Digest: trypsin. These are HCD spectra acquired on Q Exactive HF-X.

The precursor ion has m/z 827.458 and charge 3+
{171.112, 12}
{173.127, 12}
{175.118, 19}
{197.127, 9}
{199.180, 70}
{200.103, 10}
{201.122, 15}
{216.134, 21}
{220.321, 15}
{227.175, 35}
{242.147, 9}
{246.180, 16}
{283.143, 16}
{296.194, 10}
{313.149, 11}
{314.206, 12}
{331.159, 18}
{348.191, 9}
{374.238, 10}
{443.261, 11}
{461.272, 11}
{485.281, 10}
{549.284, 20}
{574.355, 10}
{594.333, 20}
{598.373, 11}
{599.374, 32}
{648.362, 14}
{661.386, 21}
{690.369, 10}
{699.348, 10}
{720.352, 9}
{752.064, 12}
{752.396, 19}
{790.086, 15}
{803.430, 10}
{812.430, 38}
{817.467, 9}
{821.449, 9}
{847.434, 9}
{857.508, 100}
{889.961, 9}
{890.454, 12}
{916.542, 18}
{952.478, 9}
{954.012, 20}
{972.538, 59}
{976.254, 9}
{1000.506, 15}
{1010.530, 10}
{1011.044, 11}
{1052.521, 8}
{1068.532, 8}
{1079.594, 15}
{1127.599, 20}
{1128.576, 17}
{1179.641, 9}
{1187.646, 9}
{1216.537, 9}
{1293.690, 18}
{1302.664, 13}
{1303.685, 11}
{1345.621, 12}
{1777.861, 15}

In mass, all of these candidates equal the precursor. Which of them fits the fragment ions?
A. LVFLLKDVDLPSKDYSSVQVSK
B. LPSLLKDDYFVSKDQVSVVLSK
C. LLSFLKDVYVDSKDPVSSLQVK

C, which is LLSFLKDVYVDSKDPVSSLQVK. The matched b and y ions number 1 for A, 0 for B and 20 for C.

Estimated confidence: 99%
Ions assigned: 173.127 is int. LS-28 | 197.127 is int. PV | 199.180 is a2 | 201.122 is int. LS | 216.134 is int. SK | 227.175 is b2 | 242.147 is int. LQ | 246.180 is y2 | 296.194 is b3-18 | 313.149 is int. DSK-18 | 314.206 is b3 | 331.159 is int. DSK | 348.191 is int. LSF | 374.238 is y3 | 443.261 is b4-18 | 461.272 is b4 | 574.355 is b5 | 594.333 is y11(2+) | 661.386 is y6 | 752.064 is y20(3+) | 752.396 is y20(3+)+i | 803.430 is b14-18(2+) | 812.430 is b14(2+) | 817.467 is b7 | 821.449 is p-18(3+) | 857.508 is y8 | 889.961 is y16(2+) | 916.542 is b8 | 954.012 is b17(2+) | 972.538 is y9 | 1079.594 is b9 | 1127.599 is y20(2+) | 1187.646 is y11 | 1293.690 is b11 | 1302.664 is y12